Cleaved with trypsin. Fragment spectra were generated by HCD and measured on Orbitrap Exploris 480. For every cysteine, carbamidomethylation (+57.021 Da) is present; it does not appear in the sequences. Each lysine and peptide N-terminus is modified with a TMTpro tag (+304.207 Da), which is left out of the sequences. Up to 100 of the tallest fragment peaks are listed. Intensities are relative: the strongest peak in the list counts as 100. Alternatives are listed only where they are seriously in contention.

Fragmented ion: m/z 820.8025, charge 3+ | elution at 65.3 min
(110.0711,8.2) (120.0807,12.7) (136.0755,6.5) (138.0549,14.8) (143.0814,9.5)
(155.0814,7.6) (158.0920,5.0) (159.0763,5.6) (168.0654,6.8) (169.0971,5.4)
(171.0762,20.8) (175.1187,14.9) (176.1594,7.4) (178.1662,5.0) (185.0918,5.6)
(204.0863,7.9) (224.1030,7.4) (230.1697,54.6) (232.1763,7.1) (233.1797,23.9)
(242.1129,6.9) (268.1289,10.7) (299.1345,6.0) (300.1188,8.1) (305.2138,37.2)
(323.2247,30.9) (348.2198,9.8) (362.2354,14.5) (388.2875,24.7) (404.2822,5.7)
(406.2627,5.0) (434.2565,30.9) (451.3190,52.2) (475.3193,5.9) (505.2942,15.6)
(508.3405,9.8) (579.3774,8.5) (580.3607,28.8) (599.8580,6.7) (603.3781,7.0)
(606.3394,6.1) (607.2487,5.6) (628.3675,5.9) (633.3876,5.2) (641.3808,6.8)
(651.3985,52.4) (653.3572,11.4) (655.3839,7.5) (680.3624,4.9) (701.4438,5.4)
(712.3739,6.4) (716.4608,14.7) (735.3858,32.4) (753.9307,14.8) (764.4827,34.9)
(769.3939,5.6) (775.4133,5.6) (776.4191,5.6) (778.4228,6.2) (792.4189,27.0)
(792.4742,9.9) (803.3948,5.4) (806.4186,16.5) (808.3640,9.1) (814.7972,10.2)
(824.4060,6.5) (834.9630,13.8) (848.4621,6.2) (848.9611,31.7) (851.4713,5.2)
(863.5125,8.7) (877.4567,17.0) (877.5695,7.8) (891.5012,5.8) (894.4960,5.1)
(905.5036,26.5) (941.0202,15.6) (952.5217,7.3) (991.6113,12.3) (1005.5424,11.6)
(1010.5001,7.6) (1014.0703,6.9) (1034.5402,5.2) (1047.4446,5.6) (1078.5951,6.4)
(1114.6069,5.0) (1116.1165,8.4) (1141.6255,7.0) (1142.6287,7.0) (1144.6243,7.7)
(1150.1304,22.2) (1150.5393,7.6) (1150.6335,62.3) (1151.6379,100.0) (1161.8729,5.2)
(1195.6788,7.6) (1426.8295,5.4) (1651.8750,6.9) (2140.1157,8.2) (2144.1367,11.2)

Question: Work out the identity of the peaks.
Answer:
143.0814,int AA
305.2138,intact tag
406.2627,a(1)
434.2565,b(1)
451.3190,y(1)
505.2942,b(2)
580.3607,y(2)
606.3394,b(3)
633.3876,y(3)-18
651.3985,y(3)
655.3839,b(7)^2
735.3858,b(4)
764.4827,y(4)
778.4228,a(5)
792.4189,b(9)^2
792.4742,y(8)^2
806.4186,b(5)
814.7972,p-18^3
848.9611,b(10)^2
863.5125,y(10)^2
877.4567,b(6)
877.5695,y(5)
905.5036,b(11)^2
941.0202,b(12)^2
991.6113,y(6)
1005.5424,b(13)^2
1014.0703,y(13)^2
1151.6379,y(7)

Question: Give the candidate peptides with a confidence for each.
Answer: EATEAAKCNLLAEK
Probability: 0.99

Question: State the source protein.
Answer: Alpha-2-HS-glycoprotein (AHSG, P02765), residues 212 to 225.

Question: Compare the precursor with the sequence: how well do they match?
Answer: The computed m/z is 820.8031; the error is therefore -0.8 ppm.

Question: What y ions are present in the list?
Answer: y1, y2, y3, y4, y5, y6, y7, y8, y10 and y13.

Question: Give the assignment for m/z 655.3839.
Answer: What appears at m/z 655.3839 is b(7)^2, namely the first 7 residues (EATEAAK), charge 2+.